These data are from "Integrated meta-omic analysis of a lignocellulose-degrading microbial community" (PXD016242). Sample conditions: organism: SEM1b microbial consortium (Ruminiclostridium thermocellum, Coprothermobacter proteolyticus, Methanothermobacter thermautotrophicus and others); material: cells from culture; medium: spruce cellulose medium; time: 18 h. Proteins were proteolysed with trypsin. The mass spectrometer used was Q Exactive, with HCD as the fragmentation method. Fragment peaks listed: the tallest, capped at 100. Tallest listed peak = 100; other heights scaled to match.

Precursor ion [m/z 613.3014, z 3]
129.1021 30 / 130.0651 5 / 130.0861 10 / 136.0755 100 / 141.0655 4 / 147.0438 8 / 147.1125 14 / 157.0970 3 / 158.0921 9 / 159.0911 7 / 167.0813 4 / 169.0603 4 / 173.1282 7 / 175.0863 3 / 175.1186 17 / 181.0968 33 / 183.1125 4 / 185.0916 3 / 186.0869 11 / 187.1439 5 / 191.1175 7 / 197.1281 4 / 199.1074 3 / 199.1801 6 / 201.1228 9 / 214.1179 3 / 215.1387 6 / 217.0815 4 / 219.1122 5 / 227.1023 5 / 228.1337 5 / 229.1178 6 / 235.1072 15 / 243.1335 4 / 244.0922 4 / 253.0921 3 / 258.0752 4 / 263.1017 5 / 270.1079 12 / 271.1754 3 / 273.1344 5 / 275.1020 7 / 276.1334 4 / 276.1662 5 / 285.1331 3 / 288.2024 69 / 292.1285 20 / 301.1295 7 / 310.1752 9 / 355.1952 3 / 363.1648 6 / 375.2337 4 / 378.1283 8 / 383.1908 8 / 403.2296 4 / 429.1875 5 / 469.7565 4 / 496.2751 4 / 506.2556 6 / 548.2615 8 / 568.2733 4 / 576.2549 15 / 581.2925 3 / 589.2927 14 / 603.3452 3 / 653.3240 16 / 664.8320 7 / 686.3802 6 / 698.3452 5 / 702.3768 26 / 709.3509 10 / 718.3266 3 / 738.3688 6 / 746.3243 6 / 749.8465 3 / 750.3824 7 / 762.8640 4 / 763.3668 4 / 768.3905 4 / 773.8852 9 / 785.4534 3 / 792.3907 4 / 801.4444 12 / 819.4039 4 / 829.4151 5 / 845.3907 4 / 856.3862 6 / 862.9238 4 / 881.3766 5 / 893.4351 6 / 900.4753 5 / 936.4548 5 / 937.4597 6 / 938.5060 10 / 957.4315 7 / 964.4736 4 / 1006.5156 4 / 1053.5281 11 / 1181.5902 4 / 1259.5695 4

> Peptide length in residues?
15 amino acid residues.

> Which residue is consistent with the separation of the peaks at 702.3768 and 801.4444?
Observed 99.0676, residue mass 99.0684, matched to valine (V).

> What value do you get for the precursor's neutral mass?
The value is 1836.882 Da, the product of (m/z − 1.00728) and 3.

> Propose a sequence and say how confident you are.
YQAFFQDHVLGEDLR
How sure: 99%

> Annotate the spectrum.
- 136.0755: Y immonium
- 158.0921: y1-NH3
- 175.1186: y1
- 191.1175: internal AF-CO
- 201.1228: internal DL-CO
- 219.1122: internal AF
- 229.1178: internal DL
- 244.0922: internal QD
- 253.0921: internal DH
- 271.1754: y2-NH3
- 275.1020: b2-NH3
- 276.1334: internal FQ
- 288.2024: y2
- 292.1285: b2
- 363.1648: b3
- 403.2296: y3
- 469.7565: y8^2+
- 589.2927: y5
- 664.8320: y11^2+
- 702.3768: y6
- 738.3688: y12^2+
- 773.8852: y13^2+
- 801.4444: y7
- 938.5060: y8
- 1053.5281: y9
- 1181.5902: y10